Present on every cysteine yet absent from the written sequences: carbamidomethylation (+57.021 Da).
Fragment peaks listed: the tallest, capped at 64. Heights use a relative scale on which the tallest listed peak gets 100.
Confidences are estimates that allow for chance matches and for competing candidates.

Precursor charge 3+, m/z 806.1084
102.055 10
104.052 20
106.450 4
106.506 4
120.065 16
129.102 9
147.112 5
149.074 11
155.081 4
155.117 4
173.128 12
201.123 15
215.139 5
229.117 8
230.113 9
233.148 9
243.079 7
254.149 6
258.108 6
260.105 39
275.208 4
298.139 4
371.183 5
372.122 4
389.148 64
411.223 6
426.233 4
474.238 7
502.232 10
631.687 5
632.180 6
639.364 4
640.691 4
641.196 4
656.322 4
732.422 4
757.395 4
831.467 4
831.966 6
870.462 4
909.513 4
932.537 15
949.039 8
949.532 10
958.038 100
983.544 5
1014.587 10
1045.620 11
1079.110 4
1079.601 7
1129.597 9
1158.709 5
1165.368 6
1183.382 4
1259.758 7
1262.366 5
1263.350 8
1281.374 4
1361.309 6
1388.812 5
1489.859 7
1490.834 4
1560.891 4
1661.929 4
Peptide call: MQEIPGVTATETLISLEQSIKK - firm
Modified residues: none; Calculated monoisotopic mass: 2415.2931 Da; Intensity explained: 73%; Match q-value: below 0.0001; Protein: AsnC family transcriptional regulator (DW712_13060, A0A139LJE5); Protein's organism: Bacteroides intestinalis; Precursor neutral mass: 2415.303 Da; Residues whose order the peaks leave open: M1-Q2, G6-V7, T10-E11, S15-L16, E17-I20
Peak annotations: 147.112 is y1, 275.208 is y2, 732.422 is y6, 932.537 is y8, 1045.620 is y9, 1158.709 is y10, 1259.758 is y11, 1489.859 is y13, 1560.891 is y14, 1661.929 is y15, 831.467 is y15++, 909.513 is y17++, 958.038 is y18++, 1014.587 is y19++, 1079.110 is y20++, 260.105 is b2, 389.148 is b3, 502.232 is b4, 129.102 is y1-H2O, 949.039 is y18-H2O++, 949.532 is y18-NH3++, 243.079 is b2-NH3, 372.122 is b3-NH3, 474.238 is a4, 155.081 is int PG, 173.128 is int VT-CO, 201.123 is int VT, 215.139 is int TL, 230.113 is int QE-CO, 254.149 is int PGV, 258.108 is int QE, 426.233 is int PGVTA, 102.055 is immonium E, 104.052 is immonium M, 831.966 is y15++ isotope

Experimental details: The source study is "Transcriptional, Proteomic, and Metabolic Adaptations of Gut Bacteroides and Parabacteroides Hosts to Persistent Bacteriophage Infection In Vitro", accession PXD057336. The enzyme used for digestion was trypsin. The instrument was Orbitrap Exploris 480, and the fragmentation method was HCD.